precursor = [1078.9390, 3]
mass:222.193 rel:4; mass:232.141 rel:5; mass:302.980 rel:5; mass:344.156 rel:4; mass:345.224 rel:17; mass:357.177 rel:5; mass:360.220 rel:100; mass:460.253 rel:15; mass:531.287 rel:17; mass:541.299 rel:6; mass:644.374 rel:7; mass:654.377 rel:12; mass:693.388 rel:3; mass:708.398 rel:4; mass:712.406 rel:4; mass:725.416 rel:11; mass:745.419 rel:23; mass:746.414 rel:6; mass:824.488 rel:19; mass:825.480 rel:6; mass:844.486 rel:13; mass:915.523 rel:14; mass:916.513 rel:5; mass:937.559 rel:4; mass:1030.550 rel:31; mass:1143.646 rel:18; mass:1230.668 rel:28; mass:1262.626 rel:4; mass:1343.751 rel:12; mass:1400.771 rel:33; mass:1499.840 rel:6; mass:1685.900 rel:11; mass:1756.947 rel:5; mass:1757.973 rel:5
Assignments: 232.141 is y2 +GR, 345.224 is y3 +L, 460.253 is y4 +D, 531.287 is y5 +A, 644.374 is y6 +L, 745.419 is y7 +T, 844.486 is y8 +V, 915.523 is y9 +A, 1030.550 is y10 +D, 1143.646 is y11 +L, 1230.668 is y12 +S, 1343.751 is y13 +L, 1400.771 is y14 +G, 1499.840 is y15 +V, 1685.900 is y17 +GE, 1756.947 is y18 +A, 541.299 is b5, 654.377 is b6 +I, 725.416 is b7 +A, 824.488 is b8 +V, 937.559 is b9 +L, 708.398 is b7-NH3, 344.156 is internal-TGGQ, 357.177 is internal-LQD
Ranking:
* ALLQDIAVLTGGQVVAGEVGLSLDAVTLADLGR (confidence 99%)
Chemical formula: C142H244N38O47; Theoretical neutral mass: 3233.7871 Da; Share of listed intensity explained: 69%; Bond coverage: 21 of 32; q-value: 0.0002; Protein's organism: Frankia alni; Residues whose order the peaks leave open: A1-D5, T10-V15, G17-E18, G32-R33

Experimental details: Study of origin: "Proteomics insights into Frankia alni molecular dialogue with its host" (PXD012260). The sample under study is from Frankia alni ACN14a. The sample: strain: ACN14a. Digestion was done with trypsin. For these measurements the instrument was Q Exactive.